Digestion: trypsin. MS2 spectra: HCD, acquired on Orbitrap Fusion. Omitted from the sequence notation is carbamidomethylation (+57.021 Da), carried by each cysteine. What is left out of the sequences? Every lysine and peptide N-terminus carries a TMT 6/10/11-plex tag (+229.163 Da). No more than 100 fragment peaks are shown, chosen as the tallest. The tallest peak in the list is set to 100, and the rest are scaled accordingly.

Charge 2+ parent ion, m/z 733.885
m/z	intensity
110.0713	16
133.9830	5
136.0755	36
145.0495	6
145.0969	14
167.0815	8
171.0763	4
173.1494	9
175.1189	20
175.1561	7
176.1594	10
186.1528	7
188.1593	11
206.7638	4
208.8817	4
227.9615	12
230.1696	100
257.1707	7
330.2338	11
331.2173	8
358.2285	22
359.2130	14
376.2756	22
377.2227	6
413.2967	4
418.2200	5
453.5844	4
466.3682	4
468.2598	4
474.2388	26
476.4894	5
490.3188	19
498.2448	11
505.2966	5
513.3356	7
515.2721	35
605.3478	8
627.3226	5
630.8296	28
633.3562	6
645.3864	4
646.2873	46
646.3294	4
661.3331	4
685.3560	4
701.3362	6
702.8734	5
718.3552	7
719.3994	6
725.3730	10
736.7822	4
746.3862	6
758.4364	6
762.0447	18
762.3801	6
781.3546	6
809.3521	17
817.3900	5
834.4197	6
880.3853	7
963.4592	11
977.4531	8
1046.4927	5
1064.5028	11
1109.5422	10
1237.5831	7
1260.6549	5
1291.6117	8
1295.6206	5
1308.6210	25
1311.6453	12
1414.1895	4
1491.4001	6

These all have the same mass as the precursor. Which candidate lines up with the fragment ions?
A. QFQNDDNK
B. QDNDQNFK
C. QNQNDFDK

QFQNDDNK (A). Matched b and y ions stand at 9 for A, 3 for B and 4 for C.

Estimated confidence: 99%
Fragment ions:
376.2756,y1
490.3188,y2
605.3478,y3
834.4197,y5
1109.5422,y7
358.2285,b1
505.2966,b2
633.3562,b3
977.4531,b6
817.3900,y5-NH3
330.2338,a1
725.3730,parent-NH3^2+
230.1696,cleaved tag